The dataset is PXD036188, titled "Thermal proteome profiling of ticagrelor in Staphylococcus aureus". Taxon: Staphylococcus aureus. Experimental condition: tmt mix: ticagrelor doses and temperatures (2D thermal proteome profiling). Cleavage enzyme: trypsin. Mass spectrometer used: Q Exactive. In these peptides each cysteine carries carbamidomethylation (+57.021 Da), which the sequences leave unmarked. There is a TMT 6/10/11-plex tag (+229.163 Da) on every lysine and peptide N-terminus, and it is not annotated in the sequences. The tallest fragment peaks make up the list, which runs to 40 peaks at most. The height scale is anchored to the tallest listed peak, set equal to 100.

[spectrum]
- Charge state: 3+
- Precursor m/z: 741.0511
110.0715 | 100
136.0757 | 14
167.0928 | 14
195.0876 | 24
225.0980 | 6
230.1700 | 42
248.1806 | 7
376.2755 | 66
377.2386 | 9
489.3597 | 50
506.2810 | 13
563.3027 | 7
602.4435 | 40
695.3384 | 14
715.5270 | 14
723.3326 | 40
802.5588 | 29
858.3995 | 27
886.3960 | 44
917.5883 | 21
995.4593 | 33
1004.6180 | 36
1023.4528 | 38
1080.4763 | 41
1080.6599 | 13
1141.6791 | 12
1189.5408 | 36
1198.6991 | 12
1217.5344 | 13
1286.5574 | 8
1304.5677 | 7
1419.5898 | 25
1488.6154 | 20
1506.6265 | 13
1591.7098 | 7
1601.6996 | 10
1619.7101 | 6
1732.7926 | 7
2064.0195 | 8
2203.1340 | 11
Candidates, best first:
- FEGCYHGHSDSLLIK (almost certain)
Mods: only the fixed ones; Formula: C94[13C]8H155N23[15N]2O28S; Theoretical neutral mass: 2220.1403 Da; Error: -4.0 ppm; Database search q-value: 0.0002
Peaks accounted for: 110.0715 Imm-H | 376.2755 y1 | 489.3597 y2 | 886.3960 b5 | 230.1700 whole tag | 1080.4763 b7 | 602.4435 y3 | 723.3326 b4 | 1023.4528 b6 | 1004.6180 y7 | 1189.5408 a8 | 995.4593 a6 | 802.5588 y5 | 858.3995 a5 | 1419.5898 b10 | 195.0876 internal HG | 917.5883 y6 | 1488.6154 b11-H2O | 167.0928 internal HG-CO | 136.0757 Imm-Y | 715.5270 y4 | 695.3384 a4 | 1217.5344 b8 | 1506.6265 b11 | 506.2810 b2 | 1198.6991 y9 | 1141.6791 y8 | 1601.6996 b12-H2O | 377.2386 b1 | 1286.5574 b9-H2O | 1591.7098 a12 | 1732.7926 b13 | 563.3027 b3 | 1304.5677 b9 | 1619.7101 b12 | 225.0980 internal HS